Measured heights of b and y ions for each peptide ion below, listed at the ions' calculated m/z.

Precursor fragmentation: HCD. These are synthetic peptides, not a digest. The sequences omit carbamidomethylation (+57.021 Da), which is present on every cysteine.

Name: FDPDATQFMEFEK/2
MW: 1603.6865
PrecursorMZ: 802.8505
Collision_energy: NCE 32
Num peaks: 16
147.113 370 y1
263.103 360 b2
276.155 220 y2
423.224 500 y3
546.219 100 b5
552.266 440 y4
671.803 999 y11++
683.307 519 y5
729.316 60 y12++
830.375 819 y6
958.434 599 y7
1059.482 859 y8
1130.519 669 y9
1245.546 829 y10
1342.598 490 y11
1457.625 50 y12

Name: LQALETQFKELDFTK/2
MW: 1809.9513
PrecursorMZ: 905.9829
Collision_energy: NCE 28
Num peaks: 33
147.113 160 y1
242.150 939 b2
248.160 340 y2
313.187 999 b3
395.229 450 y3
426.271 150 b4
510.256 190 y4
555.314 120 b5
623.340 180 y5
628.830 70 y10++
656.361 70 b6
693.351 90 y11++
708.872 30 b12++
749.893 230 y12++
752.383 250 y6
782.406 30 b13++
784.420 70 b7
785.412 899 y13++
832.930 40 b14++
849.441 220 y14++
880.477 280 y7
931.488 80 b8
1027.546 300 y8
1155.604 200 y9
1188.626 140 b10
1256.652 579 y10
1301.710 110 b11
1385.695 519 y11
1416.737 260 b12
1498.779 260 y12
1563.805 50 b13
1569.816 430 y13
1664.853 40 b14

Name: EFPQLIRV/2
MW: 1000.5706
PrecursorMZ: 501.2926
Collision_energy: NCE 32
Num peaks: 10
118.086 40 y1
274.187 80 y2
277.118 50 b2
363.237 999 y6++
387.271 140 y3
436.771 20 y7++
500.355 400 y4
628.414 380 y5
725.467 829 y6
884.499 20 b7

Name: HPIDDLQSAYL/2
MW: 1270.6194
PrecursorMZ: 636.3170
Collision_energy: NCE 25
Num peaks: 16
132.102 50 y1
295.165 519 y2
346.174 30 b6++
348.203 10 b3
366.202 20 y3
410.203 130 b7++
453.234 30 y4
453.719 160 b8++
489.238 70 b9++
570.770 70 b10++
578.257 30 b5
691.341 90 b6
819.400 160 b7
906.432 100 b8
977.469 999 b9
1140.532 130 b10

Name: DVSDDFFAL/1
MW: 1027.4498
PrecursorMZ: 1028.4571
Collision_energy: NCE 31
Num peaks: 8
203.139 190 y2
215.103 999 b2
302.135 490 b3
417.162 490 b4
532.189 979 b5
679.257 789 b6
826.325 230 b7
897.362 120 b8

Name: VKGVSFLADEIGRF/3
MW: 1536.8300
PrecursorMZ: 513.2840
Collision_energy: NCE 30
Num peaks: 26
166.086 80 y1
228.171 40 b2
246.650 60 y4++
285.192 30 b3
309.684 20 b6++
322.187 30 y2
366.226 50 b7++
368.685 30 y6++
379.209 999 y3
384.261 50 b4
401.745 10 b8++
459.258 30 b9++
460.745 20 y8++
471.293 40 b5
492.293 859 y4
618.361 699 b6
621.336 519 y5
686.883 20 b13++
719.888 10 y13++
731.445 380 b7
736.362 939 y6
802.482 90 b8
807.400 679 y7
917.509 120 b9
920.484 50 y8
1046.552 130 b10

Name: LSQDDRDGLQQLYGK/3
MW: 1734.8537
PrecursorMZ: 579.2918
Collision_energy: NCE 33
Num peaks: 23
147.113 130 y1
201.123 240 b2
204.134 400 y2
367.198 400 y3
444.209 10 b4
480.282 160 y4
589.320 110 y10++
608.340 90 y5
628.797 70 b11++
646.833 250 y11++
685.339 20 b12++
704.347 290 y12++
736.399 70 y6
768.376 430 y13++
795.381 20 b14++
811.892 999 y14++
887.385 80 b8
906.504 50 y8
1000.469 30 b9
1021.531 20 y9
1128.528 20 b10
1256.587 90 b11
1407.686 20 y12

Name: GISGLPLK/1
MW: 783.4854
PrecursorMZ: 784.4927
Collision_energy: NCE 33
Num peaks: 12
147.113 150 y1
171.113 40 b2
258.145 30 b3
260.197 80 y2
315.166 170 b4
357.250 999 y3
428.250 60 b5
470.334 30 y4
525.303 40 b6
527.355 40 y5
614.387 70 y6
638.387 20 b7

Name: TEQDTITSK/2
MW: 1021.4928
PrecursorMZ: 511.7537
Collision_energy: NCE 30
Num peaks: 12
147.113 60 y1
231.098 639 b2
234.145 140 y2
335.193 360 y3
359.156 30 b3
396.709 80 y7++
448.277 90 y4
461.230 60 y8++
549.324 180 y5
664.351 400 y6
792.410 999 y7
921.452 90 y8

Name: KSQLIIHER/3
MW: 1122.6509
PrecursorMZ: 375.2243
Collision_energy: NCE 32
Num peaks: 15
175.119 559 y1
216.134 40 b2
221.114 270 y3++
277.656 80 y4++
304.162 360 y2
334.198 30 y5++
344.193 90 b3
390.740 30 y6++
441.220 999 y3
457.277 170 b4
498.285 20 y8++
554.305 909 y4
570.361 70 b5
667.389 519 y5
780.473 370 y6

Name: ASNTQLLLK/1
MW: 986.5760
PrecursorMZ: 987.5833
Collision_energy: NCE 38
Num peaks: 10
147.113 438 y1
159.076 163 b2
260.197 489 y2
273.119 265 b3
373.281 235 y3
374.167 999 b4
486.365 245 y4
502.226 418 b5
615.310 377 b6
728.394 51 b7

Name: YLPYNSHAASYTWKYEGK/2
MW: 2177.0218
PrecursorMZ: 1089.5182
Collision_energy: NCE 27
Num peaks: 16
277.155 40 b2
333.177 20 y3
496.240 80 y4
624.335 40 y5
821.386 20 y14++
875.405 10 b7
946.442 40 b8
951.444 999 y16++
987.955 90 b16++
1007.987 50 y17++
1017.479 40 b9
1161.557 50 y9
1232.595 50 y10
1303.632 40 y11
1440.691 30 y12
1527.723 10 y13